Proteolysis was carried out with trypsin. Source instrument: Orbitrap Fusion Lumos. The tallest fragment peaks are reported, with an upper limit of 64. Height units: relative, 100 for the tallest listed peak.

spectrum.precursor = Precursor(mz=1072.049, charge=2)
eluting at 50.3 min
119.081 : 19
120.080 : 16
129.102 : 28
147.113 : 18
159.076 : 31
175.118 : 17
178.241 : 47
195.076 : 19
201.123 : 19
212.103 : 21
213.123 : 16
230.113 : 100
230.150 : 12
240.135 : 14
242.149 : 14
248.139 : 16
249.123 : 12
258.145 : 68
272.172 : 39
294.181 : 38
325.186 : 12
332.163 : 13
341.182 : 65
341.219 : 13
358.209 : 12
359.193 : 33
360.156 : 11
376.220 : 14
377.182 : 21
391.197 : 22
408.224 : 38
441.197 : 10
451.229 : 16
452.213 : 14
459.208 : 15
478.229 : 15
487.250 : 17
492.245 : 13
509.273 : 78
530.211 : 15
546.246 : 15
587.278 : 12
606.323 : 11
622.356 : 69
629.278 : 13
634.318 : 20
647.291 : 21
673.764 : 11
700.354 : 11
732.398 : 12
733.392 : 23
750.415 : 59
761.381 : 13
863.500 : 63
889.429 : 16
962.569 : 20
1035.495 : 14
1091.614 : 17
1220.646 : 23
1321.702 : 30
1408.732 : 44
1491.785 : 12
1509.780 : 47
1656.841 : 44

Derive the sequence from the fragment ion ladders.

Since the precursor at m/z 1072.049 has charge 2+, its neutral mass is 2142.083 Da.

With water plus a proton (19.018) as the starting point, the y ladder from the C-terminus reads:
y1 147.113: +128.095 = K
y2 294.181: +147.068 = F
y3 408.224: +114.043 = N
y4 509.273: +101.049 = T
y5 622.356: +113.083 = L/I
y6 750.415: +128.059 = Q
y7 863.500: +113.085 = L/I
y8 962.569: +99.069 = V
y9 1091.614: +129.045 = E
y10 1220.646: +129.032 = E
y11 1321.702: +101.056 = T
y12 1408.732: +87.030 = S
y13 1509.780: +101.048 = T
y14 1656.841: +147.061 = F
From: last y ion; to: whole peptide (MH+); difference: 486.25 = a gap (residues unknown)

b ladder, read from the N-terminal end, beginning with a proton (1.007):
b2 159.076: +158.069 = a gap (could be A + S, or G + T, in either order)
b3 258.145: +99.069 = V
b4 359.193: +101.048 = T
b5 487.250: +128.057 = Q
b6 634.318: +147.068 = F

Result: [158.069 Da]VTQFTSTEEVLQLTNFK, incomplete where a mass is shown. I and L are not distinguished.

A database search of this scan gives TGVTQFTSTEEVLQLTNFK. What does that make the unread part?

TG accounts for the 158.069 gap (calc. 158.069).
Peptide mass: 2142.084 Da (calculated).

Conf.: almost certain
Fragment assignments:
120.080 → imm F
129.102 → y1-H2O
147.113 → y1
159.076 → b2
201.123 → int. VT
212.103 → int. TQ-H2O
230.113 → int. TQ
230.150 → a3
240.135 → b3-H2O
242.149 → int. LQ
249.123 → int. FT
258.145 → b3
294.181 → y2
341.182 → b4-H2O
341.219 → int. VLQ
359.193 → b4
377.182 → int. TQF
391.197 → y3-NH3
408.224 → y3
459.208 → int. TEEV
478.229 → int. TQFT
487.250 → b5
492.245 → y4-NH3
509.273 → y4
606.323 → a6
622.356 → y5
634.318 → b6
732.398 → y6-H2O
733.392 → y6-NH3
750.415 → y6
863.500 → y7
962.569 → y8
1091.614 → y9
1220.646 → y10
1321.702 → y11
1408.732 → y12
1491.785 → y13-H2O
1509.780 → y13
1656.841 → y14